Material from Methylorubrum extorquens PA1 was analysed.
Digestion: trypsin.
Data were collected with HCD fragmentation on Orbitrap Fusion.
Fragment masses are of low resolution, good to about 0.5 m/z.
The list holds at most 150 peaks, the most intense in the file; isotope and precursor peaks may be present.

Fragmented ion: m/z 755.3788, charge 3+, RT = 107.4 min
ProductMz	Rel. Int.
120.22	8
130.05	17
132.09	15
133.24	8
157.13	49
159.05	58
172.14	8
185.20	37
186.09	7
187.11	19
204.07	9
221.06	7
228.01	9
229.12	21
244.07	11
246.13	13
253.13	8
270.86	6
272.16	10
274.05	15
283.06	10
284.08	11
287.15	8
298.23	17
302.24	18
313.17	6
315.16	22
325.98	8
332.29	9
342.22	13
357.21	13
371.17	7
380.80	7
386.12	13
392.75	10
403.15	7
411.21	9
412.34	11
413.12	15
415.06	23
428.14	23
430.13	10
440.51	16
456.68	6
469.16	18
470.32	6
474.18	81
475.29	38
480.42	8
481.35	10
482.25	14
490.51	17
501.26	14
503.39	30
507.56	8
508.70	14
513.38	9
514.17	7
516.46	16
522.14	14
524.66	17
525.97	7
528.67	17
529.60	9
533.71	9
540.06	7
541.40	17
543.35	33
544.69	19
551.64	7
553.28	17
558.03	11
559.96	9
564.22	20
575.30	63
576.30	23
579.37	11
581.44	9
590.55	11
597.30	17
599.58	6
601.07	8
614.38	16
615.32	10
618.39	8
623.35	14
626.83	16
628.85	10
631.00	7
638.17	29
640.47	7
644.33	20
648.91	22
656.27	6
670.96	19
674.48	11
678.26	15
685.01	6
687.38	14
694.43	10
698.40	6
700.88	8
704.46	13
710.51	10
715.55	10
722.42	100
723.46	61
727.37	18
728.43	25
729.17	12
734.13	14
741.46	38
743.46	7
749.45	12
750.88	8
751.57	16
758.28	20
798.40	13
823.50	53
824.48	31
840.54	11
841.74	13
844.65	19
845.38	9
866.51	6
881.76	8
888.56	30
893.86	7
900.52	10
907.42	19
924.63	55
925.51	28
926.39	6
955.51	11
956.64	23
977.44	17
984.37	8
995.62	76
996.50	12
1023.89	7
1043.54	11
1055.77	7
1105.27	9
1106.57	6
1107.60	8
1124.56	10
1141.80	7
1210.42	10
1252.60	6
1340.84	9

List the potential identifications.
ALIDQWLDWQATTFTPAMR (confidence 0.98)

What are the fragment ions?
474.18 y4, 575.30 y5, 722.42 y6, 823.50 y7, 924.63 y8, 995.62 y9, 185.20 b2, 298.23 b3, 541.40 b5, 727.37 b6, 840.54 b7, 955.51 b8, 1141.80 b9, 1340.84 b11, 670.96 b11++, 845.38 b14++, 1106.57 y10-NH3, 157.13 a2 or y1-H2O, 120.22 Imm-F, 159.05 Imm-W, 576.30 y5 isotope, 723.46 y6 isotope, 824.48 y7 isotope, 925.51 y8 isotope, 996.50 y9 isotope

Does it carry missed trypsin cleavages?
No site was missed.

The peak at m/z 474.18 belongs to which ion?
m/z 474.18 represents y4, namely the last 4 residues (PAMR), charge 1+.

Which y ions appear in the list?
y4, y5, y6, y7, y8 and y9.